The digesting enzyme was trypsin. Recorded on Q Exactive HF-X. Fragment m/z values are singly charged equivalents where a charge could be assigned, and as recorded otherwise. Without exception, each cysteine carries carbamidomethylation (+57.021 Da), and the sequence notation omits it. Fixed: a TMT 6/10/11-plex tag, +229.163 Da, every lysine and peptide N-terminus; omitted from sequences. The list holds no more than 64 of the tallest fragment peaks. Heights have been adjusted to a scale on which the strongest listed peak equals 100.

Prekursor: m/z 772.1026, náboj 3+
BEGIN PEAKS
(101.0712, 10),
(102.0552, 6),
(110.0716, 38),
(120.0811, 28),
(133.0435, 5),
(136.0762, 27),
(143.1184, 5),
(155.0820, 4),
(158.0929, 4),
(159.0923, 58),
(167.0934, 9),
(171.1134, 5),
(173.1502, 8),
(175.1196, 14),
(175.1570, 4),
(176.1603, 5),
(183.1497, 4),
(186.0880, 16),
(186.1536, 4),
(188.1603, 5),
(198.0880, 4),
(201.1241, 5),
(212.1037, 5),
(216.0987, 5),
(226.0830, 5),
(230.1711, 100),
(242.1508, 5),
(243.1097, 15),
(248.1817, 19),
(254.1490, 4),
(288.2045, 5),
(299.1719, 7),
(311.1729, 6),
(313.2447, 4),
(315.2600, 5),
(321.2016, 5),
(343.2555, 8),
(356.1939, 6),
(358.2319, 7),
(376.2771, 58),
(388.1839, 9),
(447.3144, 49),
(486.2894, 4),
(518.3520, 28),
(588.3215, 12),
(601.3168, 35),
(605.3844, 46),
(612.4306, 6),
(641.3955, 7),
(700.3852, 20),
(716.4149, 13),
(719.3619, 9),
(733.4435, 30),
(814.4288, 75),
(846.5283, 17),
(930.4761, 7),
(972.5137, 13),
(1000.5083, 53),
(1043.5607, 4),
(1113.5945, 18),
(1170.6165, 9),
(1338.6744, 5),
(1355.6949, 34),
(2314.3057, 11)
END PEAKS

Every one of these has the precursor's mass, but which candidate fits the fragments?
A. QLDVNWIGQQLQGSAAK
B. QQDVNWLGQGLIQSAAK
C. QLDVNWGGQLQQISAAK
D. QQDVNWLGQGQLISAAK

QQDVNWLGQGLIQSAAK, choice B. Counting the matched b and y ions gives 5 for A, 15 for B, 6 for C and 13 for D.

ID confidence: 0.99
Peaks accounted for:
  101.0712 imm Q
  143.1184 int. LG-28
  158.0929 int. GQ-28
  159.0923 imm W
  171.1134 int. LG
  186.0880 int. GQ
  198.0880 int. QS-18
  216.0987 int. QS
  230.1711 tag ion
  242.1508 int. IQ
  243.1097 int. GQG
  299.1719 int. LGQ
  356.1939 int. LGQG
  358.2319 b1
  376.2771 y1
  447.3144 y2
  486.2894 b2
  518.3520 y3
  601.3168 b3
  605.3844 y4
  700.3852 b4
  716.4149 y5-17
  733.4435 y5
  814.4288 b5
  846.5283 y6
  972.5137 a6
  1000.5083 b6
  1113.5945 b7
  1170.6165 b8
  1338.6744 b10-17
  1355.6949 b10
  2314.3057 parent